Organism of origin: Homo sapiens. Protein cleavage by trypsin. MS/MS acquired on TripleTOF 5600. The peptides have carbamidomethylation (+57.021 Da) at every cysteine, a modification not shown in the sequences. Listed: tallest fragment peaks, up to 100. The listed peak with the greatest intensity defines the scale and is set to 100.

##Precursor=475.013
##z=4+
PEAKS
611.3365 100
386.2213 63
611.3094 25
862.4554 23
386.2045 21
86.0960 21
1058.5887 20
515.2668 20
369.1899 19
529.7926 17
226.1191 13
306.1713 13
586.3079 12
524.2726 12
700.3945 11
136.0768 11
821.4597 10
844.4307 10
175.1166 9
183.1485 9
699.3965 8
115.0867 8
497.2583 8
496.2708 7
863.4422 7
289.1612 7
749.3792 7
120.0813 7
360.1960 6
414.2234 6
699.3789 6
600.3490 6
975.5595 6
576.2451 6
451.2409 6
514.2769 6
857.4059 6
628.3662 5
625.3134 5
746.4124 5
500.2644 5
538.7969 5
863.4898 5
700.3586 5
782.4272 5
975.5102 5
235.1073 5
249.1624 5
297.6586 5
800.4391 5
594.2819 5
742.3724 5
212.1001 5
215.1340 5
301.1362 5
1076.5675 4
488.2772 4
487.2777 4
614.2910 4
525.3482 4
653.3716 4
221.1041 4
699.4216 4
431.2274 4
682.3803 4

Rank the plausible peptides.
IYHTIAYLTPLPQPNR
Conf.: 99%
Other candidates: none close

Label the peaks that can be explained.
86.10: imm L/I, 136.08: imm Y, 175.12: y1, 226.12: internal-PQ, 235.11: internal-AY, 249.16: a2, 289.16: y2, 297.66: y5-NH3^2, 306.17: y5^2, 369.19: y3-NH3, 386.22: y3, 414.22: b3, 488.28: b8^2, 497.26: b4-H2O, 514.28: y4, 515.27: b4, 529.79: b9-H2O^2, 538.80: b9^2, 611.34: y5, 699.38: b6, 821.46: y7, 844.43: b7-H2O, 862.46: b7, 1058.59: b9-H2O, 1076.57: b9

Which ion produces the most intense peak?
For m/z 611.3365, the assignment is y5: the last 5 residues (PQPNR), charge 1+.

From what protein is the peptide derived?
Microsomal glutathione S-transferase 1 (MGST1, P10620), residues 115 to 130.

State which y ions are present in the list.
y1, y2, y3, y4, y5 and y7.